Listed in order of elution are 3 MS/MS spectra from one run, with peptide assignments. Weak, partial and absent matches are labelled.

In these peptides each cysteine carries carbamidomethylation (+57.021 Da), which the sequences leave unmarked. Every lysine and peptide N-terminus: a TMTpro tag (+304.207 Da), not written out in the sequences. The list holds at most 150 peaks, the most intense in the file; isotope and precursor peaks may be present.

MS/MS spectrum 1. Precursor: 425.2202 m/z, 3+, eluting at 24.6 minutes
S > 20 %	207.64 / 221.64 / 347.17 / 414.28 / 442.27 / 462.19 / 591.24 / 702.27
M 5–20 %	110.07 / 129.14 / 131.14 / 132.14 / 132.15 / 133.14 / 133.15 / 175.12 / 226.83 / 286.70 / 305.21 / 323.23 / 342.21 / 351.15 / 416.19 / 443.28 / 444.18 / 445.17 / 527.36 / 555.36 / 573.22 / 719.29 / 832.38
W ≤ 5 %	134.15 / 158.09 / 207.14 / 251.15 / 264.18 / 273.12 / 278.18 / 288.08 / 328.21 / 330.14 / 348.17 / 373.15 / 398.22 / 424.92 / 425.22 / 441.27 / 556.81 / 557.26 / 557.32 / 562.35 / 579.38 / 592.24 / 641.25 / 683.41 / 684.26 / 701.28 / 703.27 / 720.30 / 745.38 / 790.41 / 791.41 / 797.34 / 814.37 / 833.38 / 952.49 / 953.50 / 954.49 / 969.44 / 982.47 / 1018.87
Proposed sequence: HLQEN[Deamidated]GDR
How sure: near certain
Calculated mass: 1272.6383 Da
Bond coverage: 6 of 7
Residues whose order the peaks leave open: G6-D7
Peaks accounted for:
175.12	y1
347.17	y3
462.19	y4
591.24	y5
719.29	y6
832.38	y7
442.27	b1
221.64	b1(2+)
555.36	b2
278.18	b2(2+)
683.41	b3
342.21	b3(2+)
158.09	y1-NH3
273.12	y2-NH3
330.14	y3-NH3
444.18	y4-H2O
445.17	y4-NH3
573.22	y5-H2O
701.28	y6-H2O
702.27	y6-NH3
351.15	y6-H2O(2+)
814.37	y7-H2O
398.22	b4-NH3(2+)
414.28	a1
527.36	a2
425.22	parent(3+)
288.08	int N[Deamidated]GD
110.07	Imm-H
305.21	tag ion
129.14	tag reporter
131.14	tag reporter
132.14	tag reporter
132.15	tag reporter
133.14	tag reporter
133.15	tag reporter
134.15	tag reporter
348.17	y3 M+1
443.28	b1 M+1
592.24	y5 M+1
703.27	y6-NH3 M+1
720.30	y6 M+1
833.38	y7 M+1

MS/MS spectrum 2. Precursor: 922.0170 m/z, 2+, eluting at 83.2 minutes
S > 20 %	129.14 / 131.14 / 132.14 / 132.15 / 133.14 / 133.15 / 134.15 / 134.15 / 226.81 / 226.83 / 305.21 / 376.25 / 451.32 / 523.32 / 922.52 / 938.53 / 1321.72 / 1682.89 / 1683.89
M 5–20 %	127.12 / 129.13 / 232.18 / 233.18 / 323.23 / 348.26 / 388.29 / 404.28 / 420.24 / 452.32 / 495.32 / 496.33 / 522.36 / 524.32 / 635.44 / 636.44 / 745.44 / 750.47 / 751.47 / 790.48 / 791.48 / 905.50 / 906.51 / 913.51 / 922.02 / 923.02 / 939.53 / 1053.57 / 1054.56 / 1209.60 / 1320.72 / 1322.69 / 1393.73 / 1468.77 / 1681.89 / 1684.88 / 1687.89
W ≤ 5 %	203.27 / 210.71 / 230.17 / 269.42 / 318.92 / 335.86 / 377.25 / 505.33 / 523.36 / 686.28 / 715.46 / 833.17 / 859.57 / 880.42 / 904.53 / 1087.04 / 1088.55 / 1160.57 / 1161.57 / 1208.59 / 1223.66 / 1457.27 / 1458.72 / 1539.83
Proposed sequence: AFPGLN[Deamidated]GMDLAK
How sure: near certain
Calculated mass: 1842.0207 Da
Bond coverage: 9 of 11
Residues whose order the peaks leave open: G4-L5, G7-M8
Peaks accounted for:
451.32	y1
522.36	y2
635.44	y3
750.47	y4
938.53	y6
1053.57	y7
1223.66	y9
1320.72	y10
376.25	b1
523.32	b2
790.48	b5
905.50	b6
1208.59	b9
505.33	y2-NH3
348.26	a1
495.32	a2
913.51	parent-NH3(2+)
922.02	parent(2+)
305.21	tag ion
127.12	tag reporter
129.13	tag reporter
129.14	tag reporter
131.14	tag reporter
132.14	tag reporter
132.15	tag reporter
133.14	tag reporter
133.15	tag reporter
134.15	tag reporter
134.15	tag reporter
377.25	b1 M+1
452.32	y1 M+1
496.33	a2 M+1
523.36	y2 M+1
524.32	b2 M+1
636.44	y3 M+1
791.48	b5 M+1
906.51	b6 M+1
939.53	y6 M+1

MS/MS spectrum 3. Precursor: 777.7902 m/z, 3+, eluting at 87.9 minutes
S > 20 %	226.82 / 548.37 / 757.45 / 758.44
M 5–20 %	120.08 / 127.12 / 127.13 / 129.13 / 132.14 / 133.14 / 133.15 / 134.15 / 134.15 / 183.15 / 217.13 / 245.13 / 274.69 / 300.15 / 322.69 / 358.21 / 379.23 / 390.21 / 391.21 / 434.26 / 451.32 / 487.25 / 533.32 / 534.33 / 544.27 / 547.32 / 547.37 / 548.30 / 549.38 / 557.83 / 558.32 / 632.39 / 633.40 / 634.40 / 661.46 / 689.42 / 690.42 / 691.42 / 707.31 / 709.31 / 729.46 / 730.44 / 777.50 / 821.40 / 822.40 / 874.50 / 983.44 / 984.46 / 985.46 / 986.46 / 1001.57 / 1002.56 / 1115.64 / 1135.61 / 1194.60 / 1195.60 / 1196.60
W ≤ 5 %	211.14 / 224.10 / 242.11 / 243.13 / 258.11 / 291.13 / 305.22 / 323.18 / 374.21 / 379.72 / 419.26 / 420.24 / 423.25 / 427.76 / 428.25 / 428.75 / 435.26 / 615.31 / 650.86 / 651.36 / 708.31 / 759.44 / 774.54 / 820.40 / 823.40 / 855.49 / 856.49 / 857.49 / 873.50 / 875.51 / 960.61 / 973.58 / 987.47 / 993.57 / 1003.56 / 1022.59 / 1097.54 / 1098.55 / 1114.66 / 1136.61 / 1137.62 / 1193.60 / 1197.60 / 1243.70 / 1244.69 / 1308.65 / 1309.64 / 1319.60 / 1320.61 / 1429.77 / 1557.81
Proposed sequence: NQPLPFLEGAGQ[Deamidated]IIPK
How sure: long shot
Competing matches: N[Deamidated]QPLPFLEGAGQIIPK [long shot]; NQ[Deamidated]PLPFLEGAGQIIPK [long shot]
Too few site-determining ions to place the modification firmly.
Peaks accounted for, taking the likeliest candidate:
451.32	y1
548.37	y2
274.69	y2(2+)
661.46	y3
774.54	y4
419.26	b1
547.32	b2
757.45	b4
1001.57	b6
1114.66	b7
1243.70	b8
1557.81	b12
729.46	a4
973.58	a6
258.11	int EGA
300.15	int LEG
358.21	int LPF
487.25	int PFLE
544.27	int PFLEG
615.31	int PFLEGA
120.08	Imm-F
305.22	tag ion
127.12	tag reporter
127.13	tag reporter
129.13	tag reporter
132.14	tag reporter
133.14	tag reporter
133.15	tag reporter
134.15	tag reporter
134.15	tag reporter
549.38	y2 M+1

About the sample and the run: Proteolytic enzyme: trypsin. Instrument | Orbitrap Fusion Lumos.